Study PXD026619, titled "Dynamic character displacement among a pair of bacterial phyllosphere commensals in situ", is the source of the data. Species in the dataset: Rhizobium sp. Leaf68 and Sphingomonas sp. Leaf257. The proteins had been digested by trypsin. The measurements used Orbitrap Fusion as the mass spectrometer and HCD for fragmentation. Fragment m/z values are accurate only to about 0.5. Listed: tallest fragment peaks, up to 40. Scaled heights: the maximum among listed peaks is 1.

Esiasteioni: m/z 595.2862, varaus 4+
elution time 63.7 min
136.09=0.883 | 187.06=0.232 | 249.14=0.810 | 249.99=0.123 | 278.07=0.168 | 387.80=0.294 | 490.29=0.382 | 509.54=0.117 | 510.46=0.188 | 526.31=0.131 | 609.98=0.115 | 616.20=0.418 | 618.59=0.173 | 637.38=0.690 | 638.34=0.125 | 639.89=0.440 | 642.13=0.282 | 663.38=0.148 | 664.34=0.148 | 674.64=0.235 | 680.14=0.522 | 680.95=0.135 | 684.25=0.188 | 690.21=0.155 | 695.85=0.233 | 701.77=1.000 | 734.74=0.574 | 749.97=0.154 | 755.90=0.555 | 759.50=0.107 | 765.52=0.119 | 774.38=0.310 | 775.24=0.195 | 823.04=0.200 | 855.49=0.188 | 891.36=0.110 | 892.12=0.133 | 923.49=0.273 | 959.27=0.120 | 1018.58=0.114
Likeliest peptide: LYNAAHDQGM[+15.9949]KDMLHFMIAR - high; or LYNAAHDQGMKDM[+15.9949]LHFMIAR - very low
Modified residues: oxidation on M10; Monoisotopic mass: 2377.1130 Da; Precursor error: +1.1 ppm; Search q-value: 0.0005; Order taken from the database: H6-D12, M13-L14, M17-R20
Fragment matches under the best match: [(136.09, "immonium Y"), (249.14, "a(2)"), (387.80, "y(6)²⁺"), (490.29, "y(4)"), (616.20, "y(15)³⁺"), (637.38, "y(5)"), (638.34, "y(5) iso1"), (639.89, "y(16)³⁺"), (663.38, "y(17)³⁺"), (701.77, "y(18)³⁺"), (755.90, "y(19)³⁺"), (774.38, "y(6)"), (775.24, "y(6) iso1"), (923.49, "y(15)²⁺"), (959.27, "y(16)²⁺"), (1018.58, "y(8)")]